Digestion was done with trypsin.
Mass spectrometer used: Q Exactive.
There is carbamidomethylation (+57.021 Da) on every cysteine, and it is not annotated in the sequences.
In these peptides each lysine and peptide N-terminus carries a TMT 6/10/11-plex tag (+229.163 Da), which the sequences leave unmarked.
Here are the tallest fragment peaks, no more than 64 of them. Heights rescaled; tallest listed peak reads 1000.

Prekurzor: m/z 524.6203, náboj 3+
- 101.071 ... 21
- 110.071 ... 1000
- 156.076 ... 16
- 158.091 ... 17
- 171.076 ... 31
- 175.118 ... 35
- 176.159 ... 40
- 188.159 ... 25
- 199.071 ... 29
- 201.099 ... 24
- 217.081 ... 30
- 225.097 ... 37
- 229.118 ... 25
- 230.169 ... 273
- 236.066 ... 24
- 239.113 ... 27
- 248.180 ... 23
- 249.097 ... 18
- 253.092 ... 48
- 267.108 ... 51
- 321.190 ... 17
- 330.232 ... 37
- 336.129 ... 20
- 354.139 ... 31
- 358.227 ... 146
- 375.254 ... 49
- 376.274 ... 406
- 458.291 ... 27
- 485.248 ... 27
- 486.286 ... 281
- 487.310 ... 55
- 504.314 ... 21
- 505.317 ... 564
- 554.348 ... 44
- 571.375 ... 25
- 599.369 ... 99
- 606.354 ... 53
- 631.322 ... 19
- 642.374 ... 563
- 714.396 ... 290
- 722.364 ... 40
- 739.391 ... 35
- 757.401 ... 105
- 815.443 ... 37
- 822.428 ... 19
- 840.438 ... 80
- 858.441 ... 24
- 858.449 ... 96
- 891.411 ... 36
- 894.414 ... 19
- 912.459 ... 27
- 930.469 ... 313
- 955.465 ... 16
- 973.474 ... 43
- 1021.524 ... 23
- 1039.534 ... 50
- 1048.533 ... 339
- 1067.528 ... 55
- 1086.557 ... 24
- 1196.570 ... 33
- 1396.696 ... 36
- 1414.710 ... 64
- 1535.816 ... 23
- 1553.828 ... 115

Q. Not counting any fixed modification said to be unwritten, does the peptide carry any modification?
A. No, there is none to report.

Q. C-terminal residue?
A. Lysine (K).

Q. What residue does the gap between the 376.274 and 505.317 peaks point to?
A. Subtraction gives 129.043, which matches the residue mass of glutamate (E) (129.043).

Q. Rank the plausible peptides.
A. QQLDTDHEK
Posterior probability: 0.99

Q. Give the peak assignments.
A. 101.071 [immonium Q], 110.071 [immonium H], 199.071 [DT-H2O internal], 217.081 [DT internal], 225.097 [DH-CO internal], 229.118 [LD internal], 230.169 [cleaved tag], 239.113 [HE-CO internal], 249.097 [HE-H2O internal], 253.092 [DH internal], 267.108 [HE internal], 330.232 [a1], 336.129 [TDH-H2O internal], 354.139 [TDH internal], 358.227 [b1], 376.274 [y1], 458.291 [a2], 486.286 [b2], 487.310 [y2-H2O], 505.317 [y2], 571.375 [a3], 599.369 [b3], 642.374 [y3], 714.396 [b4], 739.391 [y4-H2O], 757.401 [y4], 815.443 [b5], 840.438 [y5-H2O], 858.449 [y5], 912.459 [b6-H2O], 930.469 [b6], 955.465 [y6-H2O], 973.474 [y6], 1039.534 [a7], 1067.528 [b7], 1086.557 [y7], 1196.570 [b8]

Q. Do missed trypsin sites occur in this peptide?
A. Zero.